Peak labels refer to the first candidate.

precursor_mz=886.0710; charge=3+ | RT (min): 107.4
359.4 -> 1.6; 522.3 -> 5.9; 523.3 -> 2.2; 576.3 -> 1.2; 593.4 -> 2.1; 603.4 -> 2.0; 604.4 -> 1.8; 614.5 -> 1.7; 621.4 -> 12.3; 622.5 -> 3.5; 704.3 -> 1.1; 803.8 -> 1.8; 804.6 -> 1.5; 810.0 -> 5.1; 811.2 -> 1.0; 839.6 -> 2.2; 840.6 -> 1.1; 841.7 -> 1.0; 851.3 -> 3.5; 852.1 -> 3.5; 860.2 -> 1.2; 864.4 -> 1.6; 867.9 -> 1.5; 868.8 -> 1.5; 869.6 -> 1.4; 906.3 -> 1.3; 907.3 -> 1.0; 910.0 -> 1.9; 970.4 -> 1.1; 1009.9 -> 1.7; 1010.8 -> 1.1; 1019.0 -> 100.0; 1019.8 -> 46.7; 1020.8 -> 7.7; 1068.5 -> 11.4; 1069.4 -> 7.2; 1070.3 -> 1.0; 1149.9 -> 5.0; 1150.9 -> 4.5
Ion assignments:
| m/z | ion |
|---|---|
| 522.3 | b(4) |
| 523.3 | b(4)+i |
| 593.4 | a(5) |
| 621.4 | b(5) |
| 622.5 | b(5)+i |
| 839.6 | y(7) |
| 840.6 | y(7)+i |
| 1019.0 | y(17)(2+) |
| 1068.5 | y(18)(2+) |
Best candidate: DDQYVPQC(pam)DDLGHFIPLQC(cam)HGK 35%

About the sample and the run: organism=Homo sapiens. Sample details: material: carotid atherosclerotic plaque tissue; clinical group: carotid atherosclerosis; method: SDS-PAGE in-gel tryptic digest, label-free LC-MS/MS; fraction: gel band 4. The digesting enzyme was trypsin. Method used for fragmentation: CID. Fragments were measured at unit resolution, so match them within 0.5 m/z.